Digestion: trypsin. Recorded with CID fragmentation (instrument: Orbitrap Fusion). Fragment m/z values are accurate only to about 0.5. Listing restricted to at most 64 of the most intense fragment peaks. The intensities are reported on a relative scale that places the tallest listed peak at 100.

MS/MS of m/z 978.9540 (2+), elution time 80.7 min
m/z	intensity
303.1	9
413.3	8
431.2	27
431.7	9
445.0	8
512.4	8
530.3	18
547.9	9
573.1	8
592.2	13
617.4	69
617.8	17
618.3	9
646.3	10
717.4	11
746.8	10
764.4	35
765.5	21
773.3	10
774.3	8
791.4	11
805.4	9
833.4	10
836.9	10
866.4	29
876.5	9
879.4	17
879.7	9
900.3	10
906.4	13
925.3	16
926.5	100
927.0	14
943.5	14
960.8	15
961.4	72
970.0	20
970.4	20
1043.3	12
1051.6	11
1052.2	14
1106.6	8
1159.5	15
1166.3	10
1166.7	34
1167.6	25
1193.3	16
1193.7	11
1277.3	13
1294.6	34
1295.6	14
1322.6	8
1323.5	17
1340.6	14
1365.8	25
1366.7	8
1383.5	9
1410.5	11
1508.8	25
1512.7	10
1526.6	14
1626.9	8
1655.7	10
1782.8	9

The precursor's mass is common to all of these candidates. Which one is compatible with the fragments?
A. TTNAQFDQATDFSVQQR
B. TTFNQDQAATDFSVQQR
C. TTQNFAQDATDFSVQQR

Best fit: C
Matched b and y fragment ions: 13 for A, 14 for B and 20 for C.

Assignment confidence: secure
Fragment annotation:
| m/z | ion |
|---|---|
| 431.2 | y3 |
| 530.3 | y4 |
| 617.4 | y5 |
| 764.4 | y6 |
| 879.4 | y7 |
| 1051.6 | y9 |
| 1166.7 | y10 |
| 1294.6 | y11 |
| 1365.8 | y12 |
| 1512.7 | y13 |
| 1626.9 | y14 |
| 592.2 | b5 |
| 791.4 | b7 |
| 906.4 | b8 |
| 1340.6 | b12 |
| 1526.6 | b14 |
| 1782.8 | b16 |
| 413.3 | y3-H2O |
| 512.4 | y4-H2O |
| 646.3 | b6-NH3 |
| 773.3 | b7-H2O |
| 1322.6 | b12-H2O |
| 1323.5 | b12-NH3 |
| 1410.5 | b13-NH3 |
| 303.1 | y2 or a3 |
| 970.0 | precursor-H2O 2+ |
| 765.5 | y6 13C |
| 1167.6 | y10 13C |
| 1295.6 | y11 13C |
| 1366.7 | y12 13C |